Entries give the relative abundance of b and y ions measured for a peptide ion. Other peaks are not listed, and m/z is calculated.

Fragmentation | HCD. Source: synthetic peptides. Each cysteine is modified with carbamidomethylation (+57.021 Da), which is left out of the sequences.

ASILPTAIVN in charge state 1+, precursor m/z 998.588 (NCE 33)
- 482.30, 100 = b5
- 614.35, 90 = y6
- 272.16, 77 = b3
- 654.38, 55 = b7
- 385.24, 48 = b4
- 727.43, 23 = y7
- 767.47, 21 = b8
- 232.13, 17 = y2

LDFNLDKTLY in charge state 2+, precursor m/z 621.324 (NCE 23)
- 182.08, 100 = y1
- 1060.57, 61 = b9
- 947.48, 37 = b8
- 639.33, 31 = y5
- 507.27, 30 = y8++
- 229.12, 26 = b2
- 1013.53, 21 = y8
- 530.79, 19 = b9++
- 752.42, 17 = y6
- 866.46, 17 = y7
- 295.17, 16 = y2
- 490.23, 14 = b4
- 603.31, 14 = b5
- 474.25, 13 = b8++
- 376.19, 9 = b3
- 1128.56, 9 = y9
- 524.31, 6 = y4
- 718.34, 6 = b6
- 846.44, 6 = b7
- 396.21, 3 = y3

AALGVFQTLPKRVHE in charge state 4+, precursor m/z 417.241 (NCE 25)
- 627.85, 100 = y10++
- 705.90, 91 = y12++
- 490.29, 47 = y8++
- 554.32, 46 = y9++
- 383.22, 42 = y6++
- 143.08, 34 = b2
- 765.44, 25 = y6
- 677.39, 22 = y11++
- 418.90, 20 = y10+++
- 313.19, 15 = b4
- 412.26, 13 = b5
- 508.63, 12 = y13+++
- 439.76, 11 = y7++
- 451.93, 6 = y11+++
- 256.17, 5 = b3
- 285.12, 5 = y2
- 470.93, 5 = y12+++
- 979.57, 4 = y8
- 148.06, 3 = y1
- 668.38, 3 = y5
- 878.52, 3 = y7
- 540.29, 2 = y4
- 559.32, 2 = b6
- 563.83, 1 = b11++
- 762.44, 1 = y13++

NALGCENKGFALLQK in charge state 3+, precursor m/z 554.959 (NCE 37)
- 186.09, 100 = b2
- 682.85, 91 = y12++
- 776.47, 85 = y7
- 388.26, 73 = y3
- 275.17, 62 = y2
- 147.11, 60 = y1
- 299.17, 54 = b3
- 739.40, 45 = y13++
- 572.38, 36 = y5
- 654.34, 27 = y11++
- 501.34, 26 = y4
- 904.56, 25 = y8
- 1018.60, 24 = y9
- 719.45, 10 = y6
- 1147.65, 7 = y10

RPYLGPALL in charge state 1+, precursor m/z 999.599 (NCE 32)
- 868.50, 100 = b8
- 254.16, 62 = b2
- 843.50, 56 = y8
- 587.33, 43 = b5
- 530.31, 37 = b4
- 413.28, 26 = y4
- 755.42, 22 = b7
- 470.30, 19 = y5

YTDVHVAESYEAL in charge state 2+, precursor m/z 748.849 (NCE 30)
- 203.14, 100 = y2
- 1002.45, 77 = b9
- 132.10, 69 = y1
- 915.42, 63 = b8
- 1294.56, 63 = b11
- 715.34, 61 = b6
- 786.38, 36 = b7
- 616.27, 32 = b5
- 380.15, 27 = b3
- 1165.52, 27 = b10
- 265.12, 17 = b2
- 647.78, 15 = b11++
- 501.73, 14 = b9++
- 1365.60, 14 = b12
- 583.26, 10 = b10++
- 332.18, 8 = y3
- 458.21, 5 = b8++
- 479.21, 4 = b4
- 1018.48, 4 = y9

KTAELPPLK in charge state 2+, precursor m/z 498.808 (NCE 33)
- 454.30, 100 = y4
- 868.51, 49 = y8
- 767.47, 39 = y7
- 543.31, 31 = b5
- 147.11, 22 = y1
- 850.50, 15 = b8
- 357.25, 14 = y3
- 567.39, 14 = y5
- 640.37, 12 = b6
- 320.69, 8 = b6++
- 696.43, 7 = y6
- 260.20, 6 = y2
- 230.15, 5 = b2
- 737.42, 4 = b7
- 430.23, 3 = b4

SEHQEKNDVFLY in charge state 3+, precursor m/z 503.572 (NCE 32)
- 182.08, 100 = y1
- 484.71, 50 = b8++
- 534.24, 24 = b9++
- 611.24, 19 = b5
- 295.17, 17 = y2
- 354.14, 17 = b3
- 968.41, 16 = b8
- 482.20, 12 = b4
- 607.78, 10 = b10++
- 1067.48, 7 = b9
- 739.34, 6 = b6
- 217.08, 5 = b2
- 427.19, 5 = b7++
- 853.38, 5 = b7
- 1214.54, 3 = b10

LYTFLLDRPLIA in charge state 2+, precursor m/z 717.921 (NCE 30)
- 797.49, 100 = y7
- 1158.69, 96 = y10
- 910.57, 71 = y8
- 684.40, 70 = y6
- 277.15, 59 = b2
- 1057.64, 59 = y9
- 1232.70, 32 = b10
- 378.20, 29 = b3
- 569.38, 21 = y5
- 203.14, 16 = y2
- 1022.57, 16 = b8
- 525.27, 10 = b4

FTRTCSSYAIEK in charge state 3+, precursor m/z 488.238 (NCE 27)
- 658.32, 100 = y11++
- 623.34, 40 = y5
- 460.28, 39 = y4
- 607.80, 36 = y10++
- 276.16, 29 = y2
- 710.37, 27 = y6
- 797.40, 16 = y7
- 840.37, 16 = b7
- 389.24, 15 = y3
- 147.11, 12 = y1
- 666.30, 12 = b5
- 753.33, 11 = b6
- 312.17, 6 = y5++
- 405.22, 6 = b3
- 333.66, 5 = b5++
- 1074.47, 5 = b9
- 249.12, 4 = b2
- 377.17, 4 = b6++
- 506.27, 4 = b4
- 1003.43, 4 = b8
- 253.64, 3 = b4++
- 502.22, 3 = b8++
- 230.64, 2 = y4++
- 420.69, 2 = b7++
- 537.74, 2 = b9++
- 594.28, 2 = b10++

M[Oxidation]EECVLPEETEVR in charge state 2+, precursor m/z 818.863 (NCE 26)
- 859.42, 100 = y7
- 972.50, 38 = y8
- 406.13, 15 = b3
- 665.23, 15 = b5
- 778.31, 15 = b6
- 277.09, 14 = b2
- 1231.60, 14 = y10
- 1071.57, 10 = y9
- 566.16, 8 = b4
- 1360.64, 6 = y11
- 504.28, 3 = y4
- 762.36, 3 = y6
- 175.12, 2 = y1
- 274.19, 2 = y2
- 633.32, 2 = y5

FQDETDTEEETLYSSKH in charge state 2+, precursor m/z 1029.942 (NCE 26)
- 276.13, 100 = b2
- 458.24, 93 = y4
- 156.08, 85 = y1
- 621.30, 75 = y5
- 892.38, 71 = y15++
- 391.16, 52 = b3
- 1093.52, 52 = y9
- 1323.61, 46 = y11
- 1438.63, 45 = y12
- 964.47, 39 = y8
- 1222.56, 37 = y10
- 835.43, 36 = y7
- 1539.68, 36 = y13
- 520.20, 32 = b4
- 736.28, 30 = b6
- 734.38, 27 = y6
- 371.20, 26 = y3
- 1783.75, 24 = y15
- 284.17, 16 = y2
- 834.87, 16 = y14++
- 1095.41, 13 = b9
- 956.41, 12 = y16++
- 966.37, 12 = b8
- 837.33, 10 = b7
- 1224.45, 9 = b10
- 770.34, 8 = y13++
- 1668.72, 8 = y14
- 1601.65, 6 = b13
- 662.31, 5 = y11++
- 1325.50, 5 = b11